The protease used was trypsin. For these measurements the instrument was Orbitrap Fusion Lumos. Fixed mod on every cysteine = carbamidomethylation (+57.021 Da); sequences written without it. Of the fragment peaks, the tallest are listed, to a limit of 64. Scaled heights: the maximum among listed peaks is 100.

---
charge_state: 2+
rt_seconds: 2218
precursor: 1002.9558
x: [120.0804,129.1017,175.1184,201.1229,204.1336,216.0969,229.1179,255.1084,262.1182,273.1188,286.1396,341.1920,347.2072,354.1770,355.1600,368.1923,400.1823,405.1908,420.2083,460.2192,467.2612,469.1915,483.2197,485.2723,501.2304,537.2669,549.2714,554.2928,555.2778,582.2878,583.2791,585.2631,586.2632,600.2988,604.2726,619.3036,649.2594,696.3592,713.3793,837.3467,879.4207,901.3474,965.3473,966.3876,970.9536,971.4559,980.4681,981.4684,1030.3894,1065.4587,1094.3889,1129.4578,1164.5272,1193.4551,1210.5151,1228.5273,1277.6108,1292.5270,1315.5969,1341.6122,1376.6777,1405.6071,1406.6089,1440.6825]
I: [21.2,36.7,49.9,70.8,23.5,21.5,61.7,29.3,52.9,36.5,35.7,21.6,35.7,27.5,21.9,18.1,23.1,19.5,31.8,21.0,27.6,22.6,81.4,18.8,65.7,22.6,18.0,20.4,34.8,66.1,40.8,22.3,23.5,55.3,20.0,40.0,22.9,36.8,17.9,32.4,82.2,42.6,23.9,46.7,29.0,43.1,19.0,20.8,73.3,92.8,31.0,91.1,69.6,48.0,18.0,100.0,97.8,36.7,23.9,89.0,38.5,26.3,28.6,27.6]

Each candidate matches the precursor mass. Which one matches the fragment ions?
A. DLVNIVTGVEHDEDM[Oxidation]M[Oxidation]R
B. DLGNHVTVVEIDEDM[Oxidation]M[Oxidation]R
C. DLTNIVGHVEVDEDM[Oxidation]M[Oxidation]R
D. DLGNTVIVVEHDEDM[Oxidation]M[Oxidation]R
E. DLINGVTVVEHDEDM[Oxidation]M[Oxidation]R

Chosen: D (DLGNTVIVVEHDEDM[Oxidation]M[Oxidation]R). Matched fragment ions of the b and y series: 6 for A, 5 for B, 5 for C, 13 for D and 8 for E.

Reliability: 99%
Assignments:
y1	175.1184
a2	201.1229
b2	229.1179
internal-GNT-H2O	255.1084
internal-GNT	273.1188
b3	286.1396
b4	400.1823
y3-CH4SO	405.1908
y3	469.1915
b5-H2O	483.2197
b5	501.2304
b6-H2O	582.2878
b6	600.2988
y5-CH4SO	649.2594
b7-NH3	696.3592
b7	713.3793
y7-CH4SO	901.3474
y7	965.3473
prec-CH4SO²⁺	970.9536
prec-CH4SO²⁺ isotope	971.4559
y8-CH4SO	1030.3894
y8	1094.3889
y9-CH4SO	1129.4578
y9	1193.4551
y10-CH4SO	1228.5273
y10	1292.5270
y11-CH4SO	1341.6122
y11	1405.6071
y11 isotope	1406.6089
y12-CH4SO	1440.6825
Likely also present: FGGIDAEGNYTPYAQSEGK, 2+, precursor 1002.45. Ions: y2 204.1336, b3 262.1182, y4 420.2083, y6 619.3036, y8 879.4207, y9 980.4681